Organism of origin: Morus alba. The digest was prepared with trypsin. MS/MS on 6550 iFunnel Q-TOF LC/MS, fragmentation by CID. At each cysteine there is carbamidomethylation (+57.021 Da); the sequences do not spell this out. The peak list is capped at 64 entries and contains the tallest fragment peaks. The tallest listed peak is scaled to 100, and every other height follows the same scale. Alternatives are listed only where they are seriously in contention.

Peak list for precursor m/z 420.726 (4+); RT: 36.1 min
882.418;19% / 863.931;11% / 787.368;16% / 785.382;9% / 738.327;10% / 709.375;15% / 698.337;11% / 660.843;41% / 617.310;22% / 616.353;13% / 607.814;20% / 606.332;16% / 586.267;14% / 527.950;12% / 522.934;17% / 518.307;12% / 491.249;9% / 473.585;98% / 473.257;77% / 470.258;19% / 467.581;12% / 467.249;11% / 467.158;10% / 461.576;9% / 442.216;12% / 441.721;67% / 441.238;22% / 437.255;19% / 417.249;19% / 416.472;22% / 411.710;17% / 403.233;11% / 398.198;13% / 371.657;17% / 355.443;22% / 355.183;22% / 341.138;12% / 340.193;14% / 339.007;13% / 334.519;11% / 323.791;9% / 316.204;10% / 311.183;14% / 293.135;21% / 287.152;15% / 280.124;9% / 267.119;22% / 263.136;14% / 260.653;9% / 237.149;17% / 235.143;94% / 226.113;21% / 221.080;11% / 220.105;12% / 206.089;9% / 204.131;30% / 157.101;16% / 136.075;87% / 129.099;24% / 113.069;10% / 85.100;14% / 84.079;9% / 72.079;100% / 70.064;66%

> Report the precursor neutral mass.
It comes to 1678.875 Da, via (m/z − 1.00728) × 4.

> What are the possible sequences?
VYPPNKVPSLEHDGK
Confidence: 99%

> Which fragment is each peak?
72.079: immonium V; 235.143: a2; 136.075: immonium Y; 473.257: y13³⁺; 441.721: y8²⁺; 70.064: immonium P; 660.843: y12²⁺; 204.131: y2; 416.472: p-NH3⁴⁺; 293.135: y5²⁺; 882.418: y8; 709.375: y13²⁺; 263.136: b2; 340.193: PNK internal; 220.105: y4-NH3²⁺; 698.337: y6; 491.249: y9²⁺; 785.382: y7; 84.079: immonium K-NH3

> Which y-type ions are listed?
y2, y5, y6, y7, y8, y9, y12 and y13.